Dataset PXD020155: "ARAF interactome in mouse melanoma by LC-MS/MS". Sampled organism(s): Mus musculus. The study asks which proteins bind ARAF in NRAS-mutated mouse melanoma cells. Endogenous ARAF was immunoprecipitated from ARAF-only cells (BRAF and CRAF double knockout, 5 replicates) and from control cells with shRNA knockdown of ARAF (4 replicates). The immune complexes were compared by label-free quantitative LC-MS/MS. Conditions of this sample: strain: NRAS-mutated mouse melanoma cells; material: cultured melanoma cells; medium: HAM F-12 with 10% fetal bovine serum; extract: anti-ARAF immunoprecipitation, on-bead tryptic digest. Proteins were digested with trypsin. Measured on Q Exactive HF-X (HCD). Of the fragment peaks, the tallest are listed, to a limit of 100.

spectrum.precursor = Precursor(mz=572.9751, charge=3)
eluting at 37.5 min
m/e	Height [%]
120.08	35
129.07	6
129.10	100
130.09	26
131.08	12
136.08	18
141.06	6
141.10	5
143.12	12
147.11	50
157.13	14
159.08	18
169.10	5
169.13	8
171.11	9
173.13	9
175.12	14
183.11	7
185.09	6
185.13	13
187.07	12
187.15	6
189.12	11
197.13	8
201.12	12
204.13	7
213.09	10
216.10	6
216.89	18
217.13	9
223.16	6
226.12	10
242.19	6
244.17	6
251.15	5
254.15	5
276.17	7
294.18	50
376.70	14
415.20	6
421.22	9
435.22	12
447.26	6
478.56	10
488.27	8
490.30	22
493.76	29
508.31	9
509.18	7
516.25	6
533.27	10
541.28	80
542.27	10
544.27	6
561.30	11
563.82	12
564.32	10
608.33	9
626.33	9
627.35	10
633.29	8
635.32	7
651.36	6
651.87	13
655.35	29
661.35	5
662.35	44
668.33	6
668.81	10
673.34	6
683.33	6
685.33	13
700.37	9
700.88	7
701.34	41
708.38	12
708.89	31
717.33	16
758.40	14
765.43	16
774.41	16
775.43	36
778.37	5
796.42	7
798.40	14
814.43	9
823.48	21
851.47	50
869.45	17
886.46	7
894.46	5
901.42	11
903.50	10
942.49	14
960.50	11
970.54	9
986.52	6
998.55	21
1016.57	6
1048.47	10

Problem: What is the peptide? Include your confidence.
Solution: LKAADSDLQITNAQTK
How sure: very high
Alternatives: n/a

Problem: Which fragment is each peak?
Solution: [(129.10, "y1-H2O"), (130.09, "y1-NH3"), (147.11, "y1"), (242.19, "b2"), (447.26, "y4"), (544.27, "y5-NH3"), (561.30, "y5"), (662.35, "y6"), (683.33, "b7-H2O"), (701.34, "b7"), (758.40, "y7-NH3"), (775.43, "y7"), (796.42, "b8-H2O"), (814.43, "b8"), (886.46, "y8-NH3"), (903.50, "y8"), (942.49, "b9"), (1016.57, "y9")]

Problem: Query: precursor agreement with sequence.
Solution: theoretical_mz=572.9757; error=-1.1 ppm.